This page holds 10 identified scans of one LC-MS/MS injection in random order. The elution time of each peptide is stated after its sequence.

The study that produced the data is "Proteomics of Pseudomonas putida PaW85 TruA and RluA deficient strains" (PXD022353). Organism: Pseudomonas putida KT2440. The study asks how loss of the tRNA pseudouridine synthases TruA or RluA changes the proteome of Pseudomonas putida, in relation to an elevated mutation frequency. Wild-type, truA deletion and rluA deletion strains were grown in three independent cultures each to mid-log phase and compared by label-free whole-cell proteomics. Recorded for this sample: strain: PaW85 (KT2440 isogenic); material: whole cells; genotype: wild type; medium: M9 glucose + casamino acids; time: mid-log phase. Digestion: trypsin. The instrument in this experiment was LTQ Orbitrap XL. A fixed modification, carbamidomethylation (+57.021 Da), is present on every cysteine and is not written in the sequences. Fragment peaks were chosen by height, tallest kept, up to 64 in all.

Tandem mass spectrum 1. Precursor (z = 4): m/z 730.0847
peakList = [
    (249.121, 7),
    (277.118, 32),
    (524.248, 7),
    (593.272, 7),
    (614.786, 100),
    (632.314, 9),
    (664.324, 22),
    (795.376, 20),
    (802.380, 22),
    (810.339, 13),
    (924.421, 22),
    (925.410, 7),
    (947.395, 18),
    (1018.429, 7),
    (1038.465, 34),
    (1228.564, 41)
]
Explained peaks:
524.248: y4
810.339: y7 +NGD
947.395: y8 +H
1018.429: y9 +A
1228.564: y11 +PL
614.786: y11++
664.324: y12++ +V
802.380: y14++ +FE
632.314: b6
795.376: b7 +Y
924.421: b8 +E
1038.465: b9 +N
593.272: b10++ +F
249.121: internal-FE-CO
277.118: internal-FE
Sequence: ARPYSGYENFEFEVPLAHNGDAYDR (0.99)
tR = 165.2 min

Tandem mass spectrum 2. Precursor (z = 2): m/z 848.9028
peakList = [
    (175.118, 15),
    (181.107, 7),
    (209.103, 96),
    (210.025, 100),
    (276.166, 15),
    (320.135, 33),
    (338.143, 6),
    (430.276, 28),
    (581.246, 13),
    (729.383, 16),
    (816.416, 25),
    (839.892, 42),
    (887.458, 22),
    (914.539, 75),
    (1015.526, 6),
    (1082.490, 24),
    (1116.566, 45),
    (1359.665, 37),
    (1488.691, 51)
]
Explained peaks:
175.118: y1 +R
430.276: y4 +AIA
729.383: y7 +PSD
816.416: y8 +S
887.458: y9 +A
1015.526: y10 +Q
1116.566: y11 +T
1359.665: y13 +GW
1488.691: y14 +E
209.103: b2 +HA
338.143: b3 +E
581.246: b5 +GW
320.135: b3-H2O
181.107: a2
839.892: parent-H2O++
Sequence: HAEGWTQASPSDAIAR (0.99)
tR = 86.2 min

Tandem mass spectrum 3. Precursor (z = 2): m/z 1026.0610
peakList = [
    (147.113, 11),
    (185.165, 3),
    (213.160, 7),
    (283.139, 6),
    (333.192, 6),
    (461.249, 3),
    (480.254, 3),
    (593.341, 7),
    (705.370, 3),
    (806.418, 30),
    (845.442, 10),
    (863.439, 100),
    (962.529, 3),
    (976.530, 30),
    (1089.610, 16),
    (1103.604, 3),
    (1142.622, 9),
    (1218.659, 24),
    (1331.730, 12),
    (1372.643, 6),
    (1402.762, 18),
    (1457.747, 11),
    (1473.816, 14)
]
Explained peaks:
147.113: y1 +K
333.192: y2 +W
461.249: y3 +Q
806.418: y6 +PTF
863.439: y7 +G
976.530: y8 +L
1089.610: y9 +L
1218.659: y10 +E
1331.730: y11 +L
1402.762: y12 +A
1473.816: y13 +A
213.160: b2 +LV
962.529: b9
845.442: y7-H2O
185.165: a2
Sequence: LVTTYAALELLGPTFQWK (0.99)
tR = 256.0 min

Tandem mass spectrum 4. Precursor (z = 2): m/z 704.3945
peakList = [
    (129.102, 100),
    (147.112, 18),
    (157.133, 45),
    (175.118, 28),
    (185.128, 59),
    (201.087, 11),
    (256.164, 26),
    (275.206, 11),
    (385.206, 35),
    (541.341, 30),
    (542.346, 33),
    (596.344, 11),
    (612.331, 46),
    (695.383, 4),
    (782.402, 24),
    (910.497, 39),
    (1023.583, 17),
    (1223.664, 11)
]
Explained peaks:
147.112: y1 +K
275.206: y2 +K
596.344: y5 +GTY
782.402: y7 +AD
910.497: y8 +K
1023.583: y9 +I
1223.664: y11 +AE
612.331: y11++
185.128: b2 +AL
256.164: b3 +A
385.206: b4 +E
129.102: y1-H2O
157.133: a2
695.383: parent-H2O++
201.087: internal-AE
Sequence: ALAEIKADGTYKK (0.99)
tR = 53.2 min

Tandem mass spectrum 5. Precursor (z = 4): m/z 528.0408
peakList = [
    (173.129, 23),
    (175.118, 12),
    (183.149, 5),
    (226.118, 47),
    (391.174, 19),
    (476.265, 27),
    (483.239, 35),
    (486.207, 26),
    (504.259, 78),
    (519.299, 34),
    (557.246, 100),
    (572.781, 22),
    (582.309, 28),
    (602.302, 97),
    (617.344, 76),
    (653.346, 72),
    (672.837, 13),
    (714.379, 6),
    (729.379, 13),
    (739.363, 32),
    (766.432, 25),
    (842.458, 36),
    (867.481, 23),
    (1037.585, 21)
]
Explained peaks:
175.118: y1 +R
483.239: y4 +HNG
582.309: y5 +V
653.346: y6 +A
766.432: y7 +I
867.481: y8 +T
1037.585: y10 +GL
519.299: y10++
391.174: b3 +RSM(+15.99)
504.259: b4 +I
617.344: b5 +L
842.458: b7 +PQ
476.265: a4
226.118: internal-PQ
Sequence: RSM(+15.99)ILPQMVGLTIAVHNGR (0.99)
tR = 157.9 min

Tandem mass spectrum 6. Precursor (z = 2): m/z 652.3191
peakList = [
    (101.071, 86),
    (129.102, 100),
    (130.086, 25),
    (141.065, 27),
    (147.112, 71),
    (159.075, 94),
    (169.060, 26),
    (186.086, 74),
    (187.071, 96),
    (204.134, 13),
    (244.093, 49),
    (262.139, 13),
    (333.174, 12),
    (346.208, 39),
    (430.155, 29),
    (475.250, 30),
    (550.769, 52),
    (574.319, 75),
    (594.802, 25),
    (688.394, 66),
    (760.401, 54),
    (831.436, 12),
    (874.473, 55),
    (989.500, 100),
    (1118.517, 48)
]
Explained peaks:
147.112: y1 +K
262.139: y2 +D
333.174: y3 +A
688.394: y6 +LNK
874.473: y7 +W
989.500: y8 +D
594.802: y10++ +AQ
187.071: b2 +DA
430.155: b4 +QD
129.102: y1-H2O
130.086: y1-NH3
550.769: y9-NH3++
169.060: b2-H2O
159.075: a2
244.093: internal-QD
101.071: imm Q
Sequence: DAQDWLNKADK (0.99)
tR = 102.1 min

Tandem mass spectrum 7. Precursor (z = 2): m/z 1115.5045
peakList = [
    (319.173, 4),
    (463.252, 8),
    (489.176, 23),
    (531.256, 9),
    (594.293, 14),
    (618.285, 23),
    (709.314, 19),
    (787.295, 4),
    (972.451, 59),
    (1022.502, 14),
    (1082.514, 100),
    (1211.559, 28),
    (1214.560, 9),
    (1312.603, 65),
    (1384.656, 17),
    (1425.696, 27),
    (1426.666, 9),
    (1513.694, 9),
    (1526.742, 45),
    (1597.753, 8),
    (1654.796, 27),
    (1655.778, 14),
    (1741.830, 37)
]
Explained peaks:
463.252: y4
594.293: y5 +M
709.314: y6 +D
1082.514: y9 +PYI
1211.559: y10 +E
1312.603: y11 +T
1425.696: y12 +L
1526.742: y13 +T
1597.753: y14 +A
1654.796: y15 +G
1741.830: y16 +S
489.176: b5
787.295: b9-H2O
Sequence: DGMNASGATLTEPYIDMTTNK (0.99)
tR = 160.5 min

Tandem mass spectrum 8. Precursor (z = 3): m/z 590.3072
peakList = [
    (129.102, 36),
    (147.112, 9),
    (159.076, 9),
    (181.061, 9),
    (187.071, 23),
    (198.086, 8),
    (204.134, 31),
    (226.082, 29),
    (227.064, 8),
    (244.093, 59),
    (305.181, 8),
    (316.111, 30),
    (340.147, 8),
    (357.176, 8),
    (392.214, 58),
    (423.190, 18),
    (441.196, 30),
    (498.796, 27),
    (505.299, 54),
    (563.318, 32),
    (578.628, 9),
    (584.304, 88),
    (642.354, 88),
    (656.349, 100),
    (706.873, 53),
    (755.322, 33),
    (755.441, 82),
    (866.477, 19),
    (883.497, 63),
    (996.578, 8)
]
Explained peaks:
147.112: y1 +K
204.134: y2 +G
305.181: y3 +T
392.214: y4 +S
505.299: y5 +L
642.354: y6 +H
755.441: y7 +L
883.497: y8 +Q
996.578: y9 +I
498.796: y9++
563.318: y10++ +E
656.349: y12++ +GE
706.873: y13++ +T
244.093: b2 +QD
357.176: b3 +L
129.102: y1-H2O
866.477: y8-NH3
226.082: b2-H2O
227.064: b2-NH3
340.147: b3-NH3
441.196: b4-NH3
755.322: b7-H2O
584.304: parent-H2O+++
159.076: internal-TG
187.071: internal-GE
316.111: internal-GEE
Sequence: QDLTGEEIQLHLSTGK (0.99)
tR = 132.3 min

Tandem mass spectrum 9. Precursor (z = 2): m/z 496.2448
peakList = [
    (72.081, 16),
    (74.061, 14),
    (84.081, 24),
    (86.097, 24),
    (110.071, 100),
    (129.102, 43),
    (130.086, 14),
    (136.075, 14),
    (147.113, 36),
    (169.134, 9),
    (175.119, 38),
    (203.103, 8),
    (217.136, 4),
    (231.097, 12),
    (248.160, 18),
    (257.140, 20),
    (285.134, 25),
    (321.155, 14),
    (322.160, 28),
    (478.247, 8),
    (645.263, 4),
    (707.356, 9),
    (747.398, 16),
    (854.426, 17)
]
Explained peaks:
147.113: y1 +K
248.160: y2 +T
707.356: y7
854.426: y8 +F
285.134: b2 +HF
645.263: b6
129.102: y1-H2O
130.086: y1-NH3
257.140: a2
72.081: imm V
74.061: imm T
84.081: imm K-NH3
110.071: imm H
Sequence: HFDSASVTK (0.99)
tR = 37.8 min

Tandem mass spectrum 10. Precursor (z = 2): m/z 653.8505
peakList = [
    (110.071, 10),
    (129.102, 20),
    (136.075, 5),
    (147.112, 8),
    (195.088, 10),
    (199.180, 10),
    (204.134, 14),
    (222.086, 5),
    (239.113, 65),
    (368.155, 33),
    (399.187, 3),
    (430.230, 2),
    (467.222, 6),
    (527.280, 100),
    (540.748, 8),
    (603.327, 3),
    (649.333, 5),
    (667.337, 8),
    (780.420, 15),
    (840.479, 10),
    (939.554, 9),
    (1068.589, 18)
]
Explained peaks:
147.112: y1 +K
204.134: y2 +G
430.230: y4 +PE
527.280: y5 +P
840.479: y8 +SLL
939.554: y9 +V
1068.589: y10 +E
603.327: y11++ +H
239.113: b2 +TH
368.155: b3 +E
467.222: b4 +V
667.337: b6 +SL
780.420: b7 +L
129.102: y1-H2O
649.333: b6-H2O
110.071: imm H
Sequence: THEVSLLPPEGK (0.99)
tR = 84.7 min